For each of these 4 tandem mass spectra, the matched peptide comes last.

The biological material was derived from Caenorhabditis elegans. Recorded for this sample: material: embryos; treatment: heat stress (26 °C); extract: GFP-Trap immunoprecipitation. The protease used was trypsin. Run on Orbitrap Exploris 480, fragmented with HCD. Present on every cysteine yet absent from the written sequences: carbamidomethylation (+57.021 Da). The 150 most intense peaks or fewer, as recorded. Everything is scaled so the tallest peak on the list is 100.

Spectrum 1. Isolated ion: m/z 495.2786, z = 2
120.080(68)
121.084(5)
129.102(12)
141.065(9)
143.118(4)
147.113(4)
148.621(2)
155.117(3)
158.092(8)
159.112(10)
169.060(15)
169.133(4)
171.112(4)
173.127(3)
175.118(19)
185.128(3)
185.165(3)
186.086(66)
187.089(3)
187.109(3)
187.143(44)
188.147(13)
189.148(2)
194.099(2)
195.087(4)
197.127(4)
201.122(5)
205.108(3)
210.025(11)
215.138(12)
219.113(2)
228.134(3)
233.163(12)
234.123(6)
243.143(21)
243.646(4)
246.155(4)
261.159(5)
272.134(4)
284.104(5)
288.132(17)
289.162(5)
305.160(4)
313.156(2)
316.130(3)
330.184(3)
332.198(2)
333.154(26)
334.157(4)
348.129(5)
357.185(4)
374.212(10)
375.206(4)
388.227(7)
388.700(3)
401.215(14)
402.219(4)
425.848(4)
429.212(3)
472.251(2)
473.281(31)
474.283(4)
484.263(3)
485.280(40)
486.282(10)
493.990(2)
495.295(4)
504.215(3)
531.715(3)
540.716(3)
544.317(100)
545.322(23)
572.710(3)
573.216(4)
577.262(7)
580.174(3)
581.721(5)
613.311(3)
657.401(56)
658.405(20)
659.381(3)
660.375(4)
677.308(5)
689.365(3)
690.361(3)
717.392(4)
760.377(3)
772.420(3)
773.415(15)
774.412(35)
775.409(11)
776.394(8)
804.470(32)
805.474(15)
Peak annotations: 120.080: immonium F, 121.084: immonium F isotope, 143.118: internal AV-CO, 158.092: a2+, 169.060: b2-NH3+, 171.112: internal AV, 175.118: y1+, 185.128: internal LA, 186.086: b2+, 187.089: b2+ isotope, 228.134: internal VQ, 233.163: internal FL-CO, 246.155: y2+, 261.159: internal FL, 305.160: a3+, 316.130: b3-NH3+, 332.198: internal FLA, 333.154: b3+, 334.157: b3+ isotope, 357.185: y3-NH3+, 374.212: y3+, 429.212: b4-NH3+, 473.281: y4+, 474.283: y4+ isotope, 544.317: y5+, 545.322: y5+ isotope, 657.401: y6+, 658.405: y6+ isotope, 804.470: y7+, 805.474: y7+ isotope
Suggested sequence: ANFLAVQAR
ID confidence: confident, 99%
Modifications: none | Chemical formula: C44H72N14O12 | Calculated monoisotopic mass: 988.5454 Da | Mass error: -2.8 ppm | Intensity explained: 55% | Measured neutral mass: 988.543 Da

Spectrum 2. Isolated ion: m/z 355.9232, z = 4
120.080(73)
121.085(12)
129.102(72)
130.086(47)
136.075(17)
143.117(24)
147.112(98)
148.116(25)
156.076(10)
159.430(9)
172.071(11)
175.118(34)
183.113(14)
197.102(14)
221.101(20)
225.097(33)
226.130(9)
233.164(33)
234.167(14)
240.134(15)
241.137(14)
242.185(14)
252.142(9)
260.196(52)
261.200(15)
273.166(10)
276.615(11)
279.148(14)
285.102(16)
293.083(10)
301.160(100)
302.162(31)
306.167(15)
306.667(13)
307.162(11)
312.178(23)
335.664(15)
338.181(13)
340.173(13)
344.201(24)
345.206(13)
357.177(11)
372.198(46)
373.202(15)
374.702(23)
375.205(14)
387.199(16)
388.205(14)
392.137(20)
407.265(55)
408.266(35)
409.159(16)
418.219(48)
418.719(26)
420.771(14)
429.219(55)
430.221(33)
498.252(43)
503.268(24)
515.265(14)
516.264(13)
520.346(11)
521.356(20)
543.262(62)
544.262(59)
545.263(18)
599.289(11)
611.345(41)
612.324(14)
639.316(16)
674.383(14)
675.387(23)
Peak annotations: 175.118: y1+, 221.101: b2-CH4SO+, 279.148: y6+++, 285.102: b2+, 312.178: y2+, 374.702: y5++, 375.205: y5++ isotope, 418.219: y6++, 418.719: y6++ isotope, 498.252: y3+, 503.268: y8++, 611.345: y4+
Suggested sequence: M[+15.9949]HMGISHLWHR
ID confidence: fairly confident, 85%
Lower-ranked matches: MHM[+15.9949]GISHLWHR - doubtful, 10%
The doubt is over which residue is modified.
Modifications: oxidation on M1 | Chemical formula: C62H93N21O14S2 | Calculated monoisotopic mass: 1419.6652 Da | Mass error: -1.1 ppm | Intensity explained: 18% | Measured neutral mass: 1419.664 Da

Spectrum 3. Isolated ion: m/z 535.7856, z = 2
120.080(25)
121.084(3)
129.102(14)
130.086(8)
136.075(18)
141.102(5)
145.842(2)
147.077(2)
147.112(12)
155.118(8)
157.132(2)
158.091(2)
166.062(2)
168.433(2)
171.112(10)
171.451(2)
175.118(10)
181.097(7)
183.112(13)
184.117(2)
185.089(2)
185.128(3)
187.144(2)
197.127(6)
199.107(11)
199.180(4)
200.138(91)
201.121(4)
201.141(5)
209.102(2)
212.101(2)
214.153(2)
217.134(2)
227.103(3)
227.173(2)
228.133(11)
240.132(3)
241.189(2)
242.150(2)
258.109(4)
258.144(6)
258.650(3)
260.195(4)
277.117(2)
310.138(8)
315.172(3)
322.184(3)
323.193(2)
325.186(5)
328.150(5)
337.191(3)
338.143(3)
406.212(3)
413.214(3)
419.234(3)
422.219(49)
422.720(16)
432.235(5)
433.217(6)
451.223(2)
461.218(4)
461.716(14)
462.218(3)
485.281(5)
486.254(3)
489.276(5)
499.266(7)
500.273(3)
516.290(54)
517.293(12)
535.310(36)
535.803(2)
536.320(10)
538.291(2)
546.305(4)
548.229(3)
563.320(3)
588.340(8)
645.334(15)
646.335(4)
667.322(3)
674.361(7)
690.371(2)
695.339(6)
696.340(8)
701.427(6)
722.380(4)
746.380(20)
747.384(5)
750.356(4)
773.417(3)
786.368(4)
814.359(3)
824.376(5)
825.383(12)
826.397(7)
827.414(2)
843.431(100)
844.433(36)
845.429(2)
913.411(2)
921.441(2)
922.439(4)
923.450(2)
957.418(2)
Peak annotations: 120.080: immonium F, 121.084: immonium F isotope, 158.091: y1-NH3+, 171.112: internal PT-CO, 175.118: y1+, 181.097: internal PT-H2O, 199.107: internal PT, 200.138: a2+, 201.141: a2+ isotope, 227.103: internal EP, 228.133: b2+, 258.650: y4++, 310.138: internal PTE-H2O, 322.184: y2+, 325.186: b3+, 328.150: internal PTE, 413.214: y7-H2O++, 419.234: y3+, 422.219: y7++, 422.720: y7++ isotope, 499.266: y4-NH3+, 500.273: y4-NH3+ isotope, 516.290: y4+, 517.293: y4+ isotope, 645.334: y5+, 646.335: y5+ isotope, 746.380: y6+, 747.384: y6+ isotope, 826.397: y7-NH3+, 843.431: y7+, 844.433: y7+ isotope, 845.429: y7+ 2nd isotope
Suggested sequence: NIPTEPPFR
ID confidence: confident, 99%
Modifications: none | Chemical formula: C49H75N13O14 | Calculated monoisotopic mass: 1069.5556 Da | Mass error: +0.9 ppm | Intensity explained: 60% | Measured neutral mass: 1069.557 Da

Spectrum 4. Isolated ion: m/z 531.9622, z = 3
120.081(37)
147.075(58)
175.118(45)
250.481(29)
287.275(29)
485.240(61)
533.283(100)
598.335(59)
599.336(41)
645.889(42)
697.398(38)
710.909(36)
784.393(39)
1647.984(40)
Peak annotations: 120.081: immonium F, 147.075: a2+, 175.118: y1+, 485.240: y3+, 598.335: y4+, 599.336: y4+ isotope, 645.889: y10++, 697.398: y5+, 784.393: b7+
Suggested sequence: SSENRPILVLYFR
ID confidence: fairly confident, 90%
Modifications: none | Chemical formula: C73H116N20O20 | Calculated monoisotopic mass: 1592.8675 Da | Mass error: -1.7 ppm | Intensity explained: 64% | Measured neutral mass: 1592.865 Da